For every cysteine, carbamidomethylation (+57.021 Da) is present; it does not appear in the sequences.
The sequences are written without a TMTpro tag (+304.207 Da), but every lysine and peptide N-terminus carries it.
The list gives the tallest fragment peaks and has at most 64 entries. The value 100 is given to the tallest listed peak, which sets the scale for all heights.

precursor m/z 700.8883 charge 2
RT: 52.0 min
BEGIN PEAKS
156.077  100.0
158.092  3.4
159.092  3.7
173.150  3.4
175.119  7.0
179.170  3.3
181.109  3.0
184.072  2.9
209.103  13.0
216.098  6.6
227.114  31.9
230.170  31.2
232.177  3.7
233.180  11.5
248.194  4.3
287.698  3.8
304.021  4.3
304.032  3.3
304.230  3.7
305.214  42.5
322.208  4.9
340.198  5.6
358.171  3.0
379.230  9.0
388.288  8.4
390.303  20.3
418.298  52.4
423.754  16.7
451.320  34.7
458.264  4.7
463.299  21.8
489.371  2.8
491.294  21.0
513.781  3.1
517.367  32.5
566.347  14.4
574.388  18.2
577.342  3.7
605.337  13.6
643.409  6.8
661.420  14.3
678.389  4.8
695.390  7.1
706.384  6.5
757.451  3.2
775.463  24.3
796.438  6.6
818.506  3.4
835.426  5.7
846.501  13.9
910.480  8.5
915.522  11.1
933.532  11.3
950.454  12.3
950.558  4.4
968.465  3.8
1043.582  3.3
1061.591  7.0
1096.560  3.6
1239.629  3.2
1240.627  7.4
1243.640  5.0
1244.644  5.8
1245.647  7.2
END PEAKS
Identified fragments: 156.077 = y1 +H, 227.114 = y2 +A, 340.198 = y3 +L, 418.298 = b1 +I, 517.367 = b2 +V, 574.388 = b3 +G, 661.420 = b4 +S, 775.463 = b5 +N, 846.501 = b6 +A, 933.532 = b7 +S, 1061.591 = b8 +Q, 209.103 = y2-H2O, 643.409 = b4-H2O, 757.451 = b5-H2O, 915.522 = b7-H2O, 1043.582 = b8-H2O, 390.303 = a1, 489.371 = a2, 818.506 = a6, 216.098 = int. SQ, 358.171 = int. VGSN, 305.214 = intact tag
Sequences that fit:
* IVGSNASQLAH (highly likely, 90%)
Elemental formula: C54[13C]7H102N16[15N]2O19
Calculated mass: 1399.7744 Da
Matched intensity: 56%
Bonds covered: 10 of 10
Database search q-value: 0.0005
Source protein: Glycerol-3-phosphate dehydrogenase [NAD(+)], cytoplasmic (Gpd1, O35077)
Location: 21-31
Organism: Rattus norvegicus
Neutral mass: 1399.762 Da
Specificity: one end was not made by the enzyme

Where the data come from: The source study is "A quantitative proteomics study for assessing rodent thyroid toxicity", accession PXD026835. Taxonomy: Rattus norvegicus. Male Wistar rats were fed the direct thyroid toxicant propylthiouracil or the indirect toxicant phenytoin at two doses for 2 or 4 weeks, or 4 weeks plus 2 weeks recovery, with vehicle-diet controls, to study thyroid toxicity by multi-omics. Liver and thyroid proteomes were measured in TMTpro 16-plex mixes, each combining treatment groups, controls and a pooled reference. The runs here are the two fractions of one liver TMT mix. Sample conditions: strain: Wistar (RjHan:WI), male; material: liver; fraction: 2. Digestion of the proteins employed trypsin. Instrument: Q Exactive HF (fragmentation by HCD).